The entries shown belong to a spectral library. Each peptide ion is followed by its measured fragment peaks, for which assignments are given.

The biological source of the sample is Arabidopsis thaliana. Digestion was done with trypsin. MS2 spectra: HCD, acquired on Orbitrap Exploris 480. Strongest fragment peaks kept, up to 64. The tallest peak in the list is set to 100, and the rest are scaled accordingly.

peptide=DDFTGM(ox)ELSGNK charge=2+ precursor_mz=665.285
120.070; 6
120.081; 100 (immonium F)
127.086; 28
129.102; 51 (y1-H2O)
130.086; 11 (y1-NH3)
136.076; 50
143.118; 21
145.060; 7
147.113; 22 (y1)
155.081; 27
171.112; 8
173.128; 7
175.119; 41
176.105; 6
185.056; 6
186.124; 6
195.088; 11
199.071; 5
199.180; 13
200.139; 8
201.123; 8
203.064; 6 (a2)
204.134; 6
221.129; 7
224.102; 6
226.118; 6
231.061; 19 (b2)
234.143; 7
235.107; 6
235.144; 9
249.124; 6
263.137; 6
281.122; 7
318.177; 8 (y3)
322.188; 7
334.175; 6
350.144; 6
368.157; 10
378.128; 9 (b3)
386.170; 5
405.210; 25 (y4)
434.196; 13
518.290; 7 (y5)
541.249; 6 (y10-H2O++)
552.550; 6
586.314; 6
587.248; 7
597.257; 8
601.272; 9
641.220; 5
647.333; 14 (y6)
648.271; 6
657.322; 6
680.314; 6
787.396; 22 (y8-CH4SO)
851.388; 20 (y8)
852.404; 9
888.437; 19 (y9-CH4SO)
910.361; 12
911.384; 8
912.378; 13
952.442; 18 (y9)
1035.507; 6 (y10-CH4SO)
1036.499; 6
Confidence: 0.99

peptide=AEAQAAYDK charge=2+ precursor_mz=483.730
120.081; 4
129.066; 4
129.102; 38 (y1-H2O)
130.086; 15 (y1-NH3)
136.076; 20 (immonium Y)
138.055; 5
141.102; 5
143.082; 7 (int AA)
143.118; 52
147.113; 28 (y1)
155.082; 29
158.092; 5
169.097; 5
171.113; 13
173.092; 100 (a2)
173.128; 7
175.119; 13
183.076; 11 (b2-H2O)
187.144; 36
200.103; 21 (int AQ)
201.087; 76 (b2)
204.135; 14
213.086; 4
215.140; 7
226.119; 5
240.134; 7
244.130; 4 (a3)
254.115; 4 (b3-H2O)
262.140; 27 (y2)
271.141; 17 (int AQA)
272.123; 9 (b3)
279.098; 5 (int YD)
303.177; 9
311.134; 7
315.165; 6
316.113; 4
333.176; 6
339.167; 4 (y6-H2O++)
342.178; 8 (int AQAA)
366.165; 6
382.173; 5 (b4-H2O)
417.176; 4
425.203; 29 (y3)
451.217; 7
489.269; 5
496.241; 25 (y4)
519.242; 16
567.278; 41 (y5)
620.292; 5
621.296; 6
622.311; 8
630.272; 6
648.287; 10
677.319; 5 (y6-H2O)
678.308; 17 (y6-NH3)
695.334; 12 (y6)
707.322; 7
725.324; 5
731.327; 19
749.342; 5 (y7-NH3)
750.344; 12
751.349; 22
766.374; 50 (y7)
795.316; 12
Confidence: 0.99